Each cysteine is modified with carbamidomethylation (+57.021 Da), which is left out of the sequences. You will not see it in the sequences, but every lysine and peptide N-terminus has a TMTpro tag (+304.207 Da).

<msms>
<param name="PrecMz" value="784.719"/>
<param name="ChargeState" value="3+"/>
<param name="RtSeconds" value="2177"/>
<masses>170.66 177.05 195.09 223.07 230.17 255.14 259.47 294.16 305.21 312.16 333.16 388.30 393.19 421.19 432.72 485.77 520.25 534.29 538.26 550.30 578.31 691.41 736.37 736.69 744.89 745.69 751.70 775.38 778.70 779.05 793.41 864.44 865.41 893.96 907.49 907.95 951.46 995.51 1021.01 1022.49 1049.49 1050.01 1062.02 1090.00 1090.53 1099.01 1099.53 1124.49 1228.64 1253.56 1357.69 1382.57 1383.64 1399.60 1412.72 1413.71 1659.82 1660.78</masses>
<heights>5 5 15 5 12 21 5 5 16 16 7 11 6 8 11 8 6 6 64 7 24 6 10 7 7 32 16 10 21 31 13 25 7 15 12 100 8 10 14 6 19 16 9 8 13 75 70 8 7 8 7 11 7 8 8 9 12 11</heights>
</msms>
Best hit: GTDSQAMEEEKPEGHV, probability 99%
Modified residues: only the fixed ones
Calculated mass: 2351.1560 Da
Explained intensity: 45%
Cleavages seen: 10 of 15
Protein: Peptidyl-prolyl cis-trans isomerase FKBP5 (FKBP5, Q13451)
Observed mass: 2351.135 Da
Order not fixed by the main ion series: G1-D3, S4-Q5, P12-E13, H15-V16
Peak assignments: 255.14 = y2, 305.21 = whole tag, 312.16 = y3, 485.77 = y6++, 520.25 = y5-H2O, 538.26 = y5, 550.30 = y7++, 578.31 = b3, 775.38 = b5-H2O, 778.70 = precursor-H2O+++, 779.05 = precursor-NH3+++, 793.41 = b5, 864.44 = b6, 907.95 = b11++, 1021.01 = b13++, 1049.49 = b14++, 1228.64 = y8, 1253.56 = b9, 1357.69 = y9

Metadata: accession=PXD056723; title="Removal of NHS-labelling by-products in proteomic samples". Species listed for the study: Homo sapiens and Bos taurus. The protease used was trypsin. Instrument used: Orbitrap Ascend. Fragmentation used: HCD.